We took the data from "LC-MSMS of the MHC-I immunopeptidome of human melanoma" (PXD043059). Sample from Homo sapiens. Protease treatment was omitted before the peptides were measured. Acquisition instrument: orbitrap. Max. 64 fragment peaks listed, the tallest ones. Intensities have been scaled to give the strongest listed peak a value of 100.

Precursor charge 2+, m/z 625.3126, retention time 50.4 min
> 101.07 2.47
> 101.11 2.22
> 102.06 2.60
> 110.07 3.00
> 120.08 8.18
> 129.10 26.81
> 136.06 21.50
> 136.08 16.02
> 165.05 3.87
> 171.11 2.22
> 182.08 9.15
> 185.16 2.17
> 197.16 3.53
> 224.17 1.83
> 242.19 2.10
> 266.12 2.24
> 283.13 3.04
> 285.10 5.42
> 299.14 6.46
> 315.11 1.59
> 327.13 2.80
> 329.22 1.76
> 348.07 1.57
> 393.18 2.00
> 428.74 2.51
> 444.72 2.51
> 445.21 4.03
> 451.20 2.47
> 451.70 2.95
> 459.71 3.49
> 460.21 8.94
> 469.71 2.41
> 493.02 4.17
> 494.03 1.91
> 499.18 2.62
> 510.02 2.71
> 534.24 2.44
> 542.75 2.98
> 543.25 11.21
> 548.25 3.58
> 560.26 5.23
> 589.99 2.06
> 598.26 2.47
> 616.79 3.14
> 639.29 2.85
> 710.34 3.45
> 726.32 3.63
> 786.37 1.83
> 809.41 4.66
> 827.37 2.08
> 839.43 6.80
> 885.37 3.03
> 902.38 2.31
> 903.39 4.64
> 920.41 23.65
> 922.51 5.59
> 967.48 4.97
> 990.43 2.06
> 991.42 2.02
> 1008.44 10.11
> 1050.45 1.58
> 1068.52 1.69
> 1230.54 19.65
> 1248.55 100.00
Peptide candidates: {"KISPFEHQTY": 0.99}
Mods: none
Molecular formula: C58H84N14O17
Monoisotopic mass: 1248.6139 Da
Precursor mass error: -2.6 ppm
Intensity explained: 23%
Identified fragments:
101.07	immonium Q
101.11	a1
102.06	immonium E
110.07	immonium H
120.08	immonium F
136.08	immonium Y
182.08	y1
224.17	b2-H2O
242.19	b2
283.13	y2
329.22	b3
393.18	y3-H2O
548.25	y4
616.79	p-NH3 2+
639.29	internal PFEHQ
839.43	b7
903.39	y7-H2O
967.48	b8
990.43	y8-H2O
991.42	y8-NH3
1008.44	y8